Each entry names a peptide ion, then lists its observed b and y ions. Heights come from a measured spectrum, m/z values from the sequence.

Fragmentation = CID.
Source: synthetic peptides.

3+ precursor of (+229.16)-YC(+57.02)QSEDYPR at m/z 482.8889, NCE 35
175.119	17	y1
272.172	56	y2
275.635	2	y4²⁺
383.672	15	y6²⁺
393.234	7	b1
435.235	54	y3
447.701	71	y7²⁺
527.717	12	y8²⁺
550.262	85	y4
553.264	95	b2
679.305	85	y5
681.323	20	b3
766.337	100	y6
768.355	5	b4
894.395	24	y7

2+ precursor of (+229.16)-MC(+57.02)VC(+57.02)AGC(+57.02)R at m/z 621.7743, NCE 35
175.119	4	y1
232.108	2	y4²⁺
312.123	1	y5²⁺
335.150	5	y2
361.211	36	b1
392.171	13	y3
441.673	2	y7²⁺
463.208	20	y4
521.241	85	b2
722.307	37	y6
780.340	83	b4
851.378	74	b5
882.338	100	y7
908.399	66	b6
1068.430	45	b7

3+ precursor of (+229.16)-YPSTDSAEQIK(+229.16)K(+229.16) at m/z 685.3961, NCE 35
367.270	2	y2²⁺
376.276	6	y1
393.234	21	b1
423.812	3	y3²⁺
487.842	11	y4²⁺
552.363	3	y5²⁺
577.318	2	b3
587.882	2	y6²⁺
631.398	45	y7²⁺
733.534	6	y2
739.435	3	y9²⁺
782.951	2	y10²⁺
793.393	17	b5
831.477	100	y11²⁺
839.956	8	b11²⁺
846.618	3	y3
880.425	2	b6
951.462	5	b7
974.676	2	y4
1080.505	5	b8
1103.719	1	y5
1208.563	2	b9

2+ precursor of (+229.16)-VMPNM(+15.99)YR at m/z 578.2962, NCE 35
175.119	17	y1
300.134	1	y4²⁺
329.239	76	b1
338.182	18	y2
414.181	3	y6²⁺
460.279	100	b2
485.218	4	y3
557.332	50	b3
599.261	4	y4
671.375	38	b4
696.313	52	y5
818.410	30	b5
827.354	67	y6
981.474	24	b6

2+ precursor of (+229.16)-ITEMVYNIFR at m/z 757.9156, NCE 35
322.187	3	y2
343.254	19	b1
435.271	3	y3
444.302	10	b2
549.314	6	y4
573.345	29	b3
704.385	34	b4
712.378	21	y5
803.453	57	b5
811.446	16	y6
942.487	47	y7
966.517	23	b6
1071.529	23	y8
1080.560	43	b7
1172.577	100	y9
1193.644	26	b8
1340.712	14	b9

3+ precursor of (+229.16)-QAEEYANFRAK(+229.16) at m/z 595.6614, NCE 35
358.229	20	b1
375.745	5	y4²⁺
376.276	23	y1
429.266	8	b2
432.766	3	y5²⁺
447.313	38	y2
468.285	7	y6²⁺
549.817	100	y7²⁺
558.308	22	b3
614.338	38	y8²⁺
669.836	12	b9²⁺
678.859	8	y9²⁺
687.351	50	b4
705.354	3	b10²⁺
714.378	77	y10²⁺
850.414	18	b5
921.452	10	b6
1035.495	8	b7

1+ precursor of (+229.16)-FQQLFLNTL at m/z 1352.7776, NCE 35
505.297	24	b2
633.356	69	b3
746.440	89	b4
893.508	100	b5
1006.592	62	b6
1120.635	49	b7
1221.683	16	b8

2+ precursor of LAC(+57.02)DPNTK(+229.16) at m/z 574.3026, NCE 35
185.128	3	b2
345.159	33	b3
376.276	14	y1
402.227	2	y5²⁺
460.186	38	b4
477.323	7	y2
482.242	36	y6²⁺
517.761	10	y7²⁺
557.239	7	b5
591.366	5	y3
671.282	8	b6
688.419	100	y4
772.329	5	b7
803.446	28	y5
963.477	4	y6

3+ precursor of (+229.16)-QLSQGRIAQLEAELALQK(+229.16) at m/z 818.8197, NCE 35
358.229	8	b1
376.276	26	y1
450.267	4	b6²⁺
471.313	5	b2
504.334	26	y2
506.809	2	b7²⁺
542.327	4	b8²⁺
558.345	4	b3
606.357	15	b9²⁺
617.418	38	y3
622.377	3	y9²⁺
662.899	14	b10²⁺
686.403	5	b4
688.456	37	y4
721.924	2	y11²⁺
727.420	57	b11²⁺
743.425	4	b5
762.938	29	b12²⁺
778.466	4	y12²⁺
801.540	28	y5
827.460	72	b13²⁺
856.517	3	y13²⁺
884.002	76	b14²⁺
885.028	14	y14²⁺
899.526	2	b6
919.520	100	b15²⁺
930.582	9	y6
949.057	4	y15²⁺
976.062	42	b16²⁺
992.573	15	y16²⁺
1001.619	16	y7
1012.610	2	b7
1040.092	39	b17²⁺
1049.115	17	y17²⁺
1083.647	2	b8
1130.662	5	y8
1211.706	2	b9
1243.746	3	y9
1324.790	1	b10
1453.832	2	b11
1524.870	1	b12
1653.912	2	b13
1951.117	1	b16

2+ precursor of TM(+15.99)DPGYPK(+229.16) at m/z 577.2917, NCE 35
249.090	6	b2
364.117	20	b3
376.276	2	y1
395.737	4	y5²⁺
453.250	9	y6²⁺
473.328	100	y2
518.192	2	b5
526.768	2	y7²⁺
636.392	3	y3
681.255	80	b6
693.413	3	y4
778.308	1	b7
790.466	39	y5
905.493	14	y6

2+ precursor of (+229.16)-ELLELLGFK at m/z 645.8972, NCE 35
294.181	21	y2
351.203	47	y3
359.213	12	b1
464.287	24	y4
466.794	2	y8²⁺
472.297	13	b2
577.371	46	y5
585.381	38	b3
706.413	7	y6
714.424	80	b4
819.497	6	y7
827.508	100	b5
932.582	10	y8
940.592	58	b6
997.613	71	b7
1144.682	29	b8

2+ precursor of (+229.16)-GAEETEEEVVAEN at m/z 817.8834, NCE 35
333.140	17	y3
432.209	13	y4
531.277	4	y5
616.314	9	b4
660.320	9	y6
717.362	9	b5
789.362	17	y7
846.404	13	b6
975.447	13	b7
1104.489	35	b8
1203.558	100	b9
1302.626	70	b10
1373.663	13	b11

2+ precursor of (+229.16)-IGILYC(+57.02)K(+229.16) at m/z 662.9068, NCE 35
343.254	33	b1
376.276	27	y1
400.276	40	b2
463.273	1	y5²⁺
491.783	1	y6²⁺
513.360	74	b3
536.306	40	y2
626.444	66	b4
699.370	75	y3
789.507	27	b5
812.454	92	y4
925.538	17	y5
949.538	12	b6
982.559	100	y6